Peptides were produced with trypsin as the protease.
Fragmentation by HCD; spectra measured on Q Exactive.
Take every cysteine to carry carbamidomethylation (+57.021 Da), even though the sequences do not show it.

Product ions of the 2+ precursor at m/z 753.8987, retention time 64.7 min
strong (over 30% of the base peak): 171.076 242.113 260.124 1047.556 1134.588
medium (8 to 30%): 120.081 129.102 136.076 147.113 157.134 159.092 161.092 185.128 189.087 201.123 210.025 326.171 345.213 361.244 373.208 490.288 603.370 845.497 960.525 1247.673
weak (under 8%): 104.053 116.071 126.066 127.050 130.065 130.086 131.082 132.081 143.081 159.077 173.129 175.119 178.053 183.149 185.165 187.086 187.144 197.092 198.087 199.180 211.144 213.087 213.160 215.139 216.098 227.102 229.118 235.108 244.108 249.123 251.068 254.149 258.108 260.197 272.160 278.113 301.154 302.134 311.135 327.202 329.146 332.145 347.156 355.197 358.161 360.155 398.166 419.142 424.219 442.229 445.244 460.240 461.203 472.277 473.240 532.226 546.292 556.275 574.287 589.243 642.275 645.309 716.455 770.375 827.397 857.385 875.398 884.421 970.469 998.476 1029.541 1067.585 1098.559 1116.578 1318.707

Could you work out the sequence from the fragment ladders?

For precursor m/z 753.8987 and charge 2+: neutral mass 1505.783 Da.

Take water plus a proton (19.018) as the start and read the y series from the C-terminus:
y1 147.113: +128.095 = K
y2 260.197: +113.084 = L/I
y3 361.244: +101.047 = T
y4 490.288: +129.044 = E
y5 603.370: +113.082 = L/I
y6 716.455: +113.085 = L/I
y7 845.497: +129.042 = E
y8 960.525: +115.028 = D
y9 1047.556: +87.031 = S
y10 1134.588: +87.032 = S
y11 1247.673: +113.085 = L/I
y12 1318.707: +71.034 = A
Step from the final y ion to the whole peptide (MH+): 188.08 = a gap that fits S + T (order open)

b ions: N-terminus first, starting mass one proton (1.007):
b2 189.087: +188.080 = a gap that fits G + M, or S + T (order open)
b3 260.124: +71.037 = A
b4 373.208: +113.084 = L/I
b5 460.240: +87.032 = S

What the steps support is [188.080]ALSSDELLETLK; they leave the rest open. Mass does not tell L from I, so L stands for either.

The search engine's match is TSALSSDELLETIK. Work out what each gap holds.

188.080 Da is TS, whose residues add up to 188.080.
The whole peptide comes to 1505.782 Da, against 1505.783 measured.

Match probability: 0.99
Peak labels:
129.102	y1-18
130.086	y1-17
131.082	int. SA-28
147.113	y1
157.134	int. AL-28
159.077	int. SA
161.092	a2
171.076	b2-18
173.129	int. LS-28
185.128	int. AL
187.144	int. TI-28
189.087	b2
201.123	int. LS
215.139	int. TI
242.113	b3-18
254.149	int. SAL-18
260.124	b3
260.197	y2
272.160	int. SAL
345.213	a4
355.197	b4-18
358.161	int. DEL
361.244	y3
373.208	b4
419.142	int. SSDE
442.229	b5-18
460.240	b5
472.277	y4-18
490.288	y4
603.370	y5
716.455	y6
845.497	y7
960.525	y8
1029.541	y9-18
1047.556	y9
1116.578	y10-18
1134.588	y10
1247.673	y11
1318.707	y12